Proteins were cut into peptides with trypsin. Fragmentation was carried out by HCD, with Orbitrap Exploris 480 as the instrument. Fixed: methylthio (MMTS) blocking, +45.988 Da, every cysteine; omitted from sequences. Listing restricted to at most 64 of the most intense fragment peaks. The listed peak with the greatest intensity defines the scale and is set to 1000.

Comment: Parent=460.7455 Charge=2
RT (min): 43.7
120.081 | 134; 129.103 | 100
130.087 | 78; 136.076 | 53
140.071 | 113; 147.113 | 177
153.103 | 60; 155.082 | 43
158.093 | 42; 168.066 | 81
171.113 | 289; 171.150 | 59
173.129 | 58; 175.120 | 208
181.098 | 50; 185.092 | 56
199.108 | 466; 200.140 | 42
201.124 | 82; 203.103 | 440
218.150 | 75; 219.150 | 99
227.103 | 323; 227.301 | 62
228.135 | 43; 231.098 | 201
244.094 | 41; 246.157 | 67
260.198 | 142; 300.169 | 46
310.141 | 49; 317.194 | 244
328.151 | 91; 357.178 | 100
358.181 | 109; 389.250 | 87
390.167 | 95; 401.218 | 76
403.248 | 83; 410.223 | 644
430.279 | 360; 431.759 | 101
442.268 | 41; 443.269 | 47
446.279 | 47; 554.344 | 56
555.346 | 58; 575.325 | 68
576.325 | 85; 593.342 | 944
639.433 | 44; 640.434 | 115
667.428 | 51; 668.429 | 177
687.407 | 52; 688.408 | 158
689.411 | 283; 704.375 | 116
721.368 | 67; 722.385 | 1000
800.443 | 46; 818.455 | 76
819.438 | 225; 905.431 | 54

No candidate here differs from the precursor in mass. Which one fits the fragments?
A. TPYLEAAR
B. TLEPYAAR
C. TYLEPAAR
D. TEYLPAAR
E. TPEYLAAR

Chosen: E (TPEYLAAR).

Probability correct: 0.99
Labelled peaks:
- 136.076: imm Y
- 158.093: y1-NH3
- 171.113: a2
- 175.120: y1
- 181.098: b2-H2O
- 199.108: b2
- 227.103: int PE
- 246.157: y2
- 300.169: y3-NH3
- 310.141: b3-H2O
- 317.194: y3
- 328.151: b3
- 390.167: int PEY
- 401.218: y7-H2O²⁺
- 410.223: y7²⁺
- 430.279: y4
- 593.342: y5
- 704.375: y6-H2O
- 722.385: y6
- 819.438: y7